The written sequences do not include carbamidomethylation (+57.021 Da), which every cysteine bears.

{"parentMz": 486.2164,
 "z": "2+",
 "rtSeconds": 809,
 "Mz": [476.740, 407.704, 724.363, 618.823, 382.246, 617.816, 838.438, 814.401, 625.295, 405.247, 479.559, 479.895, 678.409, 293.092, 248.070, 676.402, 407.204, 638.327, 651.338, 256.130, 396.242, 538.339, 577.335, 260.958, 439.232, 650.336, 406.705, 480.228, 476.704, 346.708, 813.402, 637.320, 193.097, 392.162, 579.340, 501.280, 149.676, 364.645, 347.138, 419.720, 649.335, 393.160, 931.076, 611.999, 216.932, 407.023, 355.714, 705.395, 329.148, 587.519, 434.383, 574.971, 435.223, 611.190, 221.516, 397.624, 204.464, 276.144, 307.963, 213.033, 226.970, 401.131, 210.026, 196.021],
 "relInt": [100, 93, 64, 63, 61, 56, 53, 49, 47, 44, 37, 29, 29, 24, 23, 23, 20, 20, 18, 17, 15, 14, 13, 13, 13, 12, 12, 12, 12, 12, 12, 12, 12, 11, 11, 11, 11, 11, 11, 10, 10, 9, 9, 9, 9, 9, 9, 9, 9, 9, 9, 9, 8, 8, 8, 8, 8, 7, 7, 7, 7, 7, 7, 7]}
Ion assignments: 439.232: y3 +TYR; 625.295: y5 +DA; 724.363: y6 +V; 248.070: b2 +SC; 347.138: b3 +V
Assignment: SCVDATYR (prob. 90%)
Mods: only the fixed ones; Formula: C39H62N12O15S; Intensity explained: 12%; Bond coverage: 3 of 7

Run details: In terms of species, the sample is from Staphylococcus aureus. Sample details: strain: USA300 JE2; material: cells; medium: tryptic soy agar with 100 mM MgCl2; time: 24 h growth; extract: streptavidin enrichment of probe-labelled proteins. Digestion: trypsin. Instrument used: LTQ Orbitrap. Fragmentation used: CID.